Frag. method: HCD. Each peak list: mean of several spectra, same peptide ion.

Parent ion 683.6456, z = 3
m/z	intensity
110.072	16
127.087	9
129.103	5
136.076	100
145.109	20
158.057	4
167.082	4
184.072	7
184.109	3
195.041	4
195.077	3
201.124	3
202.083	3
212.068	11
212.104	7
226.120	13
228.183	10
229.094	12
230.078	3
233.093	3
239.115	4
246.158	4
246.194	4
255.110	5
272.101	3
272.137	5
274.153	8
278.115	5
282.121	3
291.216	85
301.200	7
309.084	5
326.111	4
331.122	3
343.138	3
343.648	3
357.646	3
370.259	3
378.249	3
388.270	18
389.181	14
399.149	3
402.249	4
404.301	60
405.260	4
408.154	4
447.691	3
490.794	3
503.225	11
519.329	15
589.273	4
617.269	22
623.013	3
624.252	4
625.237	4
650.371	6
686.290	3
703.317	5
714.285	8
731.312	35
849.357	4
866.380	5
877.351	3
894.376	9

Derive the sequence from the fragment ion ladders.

Since the precursor at m/z 683.6456 has charge 3+, its neutral mass is 2047.915 Da.

With water plus a proton (19.018) as the starting point, the y ladder from the C-terminus reads:
y1 291.216: +272.198 = K(+144.10)
y2 404.301: +113.085 = L/I
y3 519.329: +115.028 = D
y4 650.371: +131.042 = M
What is left from the last y ion to MH+: 1398.55 = a stretch that the mass alone does not identify

Series: b; read from: N-terminus; start: a proton (1.007):
b1 274.153: +273.146 = E with the terminal +144.10
b2 389.181: +115.028 = D
b3 503.225: +114.044 = N
b4 617.269: +114.044 = N
b5 731.312: +114.043 = N
b6 894.376: +163.064 = Y

Between the cleavages of b 894.376 and y 650.371, by the precursor mass: 505.18 = a stretch that the mass alone does not identify

What the steps support is [iTRAQ4plex]-EDNNNY[505.18 Da]MDLK[iTRAQ4plex]; they leave the rest open. Leu and Ile weigh the same, so both are written L.

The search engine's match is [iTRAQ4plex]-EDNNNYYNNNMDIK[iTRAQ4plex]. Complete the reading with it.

505.18 = YNNN (calculated 505.192)
The peptide's calculated mass is 2047.915 Da.

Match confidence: confident, 99%
Marked peaks:
ion	m/z
imm Y	136.076
tag ion	145.109
internal-DN-28	202.083
internal-NN	229.094
internal-DN	230.078
a1	246.158
b1	274.153
internal-NY	278.115
y1	291.216
internal-NNN	343.138
b2	389.181
y2	404.301
b3	503.225
y3	519.329
a4	589.273
b4	617.269
y4	650.371
a5	703.317
b5-17	714.285
b5	731.312
a6	866.380
b6-17	877.351
b6	894.376